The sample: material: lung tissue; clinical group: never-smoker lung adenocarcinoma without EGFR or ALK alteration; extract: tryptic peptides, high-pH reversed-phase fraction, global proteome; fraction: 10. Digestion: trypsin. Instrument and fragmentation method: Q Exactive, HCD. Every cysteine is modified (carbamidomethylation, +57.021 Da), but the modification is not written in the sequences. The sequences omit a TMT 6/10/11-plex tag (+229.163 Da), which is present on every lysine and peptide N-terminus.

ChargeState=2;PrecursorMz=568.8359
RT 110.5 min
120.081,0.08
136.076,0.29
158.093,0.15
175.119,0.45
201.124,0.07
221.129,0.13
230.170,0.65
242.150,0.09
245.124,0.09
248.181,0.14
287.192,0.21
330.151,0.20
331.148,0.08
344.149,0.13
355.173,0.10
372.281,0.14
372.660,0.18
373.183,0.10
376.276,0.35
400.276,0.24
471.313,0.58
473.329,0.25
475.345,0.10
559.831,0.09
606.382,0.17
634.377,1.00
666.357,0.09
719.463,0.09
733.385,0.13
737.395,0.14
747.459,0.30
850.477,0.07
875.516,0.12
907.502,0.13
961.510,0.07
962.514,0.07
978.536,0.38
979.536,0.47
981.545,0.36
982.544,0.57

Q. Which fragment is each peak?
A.
immonium Y: 136.08
y1-NH3: 158.09
y1: 175.12
tag ion: 230.17
internal-IQ: 242.15
y2-NH3: 245.12
b1: 287.19
a2: 372.28
y3-NH3: 373.18
b2: 400.28
b3: 471.31
precursor-H2O++: 559.83
a4: 606.38
b4: 634.38
y5: 666.36
a5: 719.46
y6: 737.40
b5: 747.46
y7: 850.48
b6: 875.52

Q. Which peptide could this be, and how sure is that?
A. GLAYIQSR
Conf.: 99%

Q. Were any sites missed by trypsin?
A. It has none.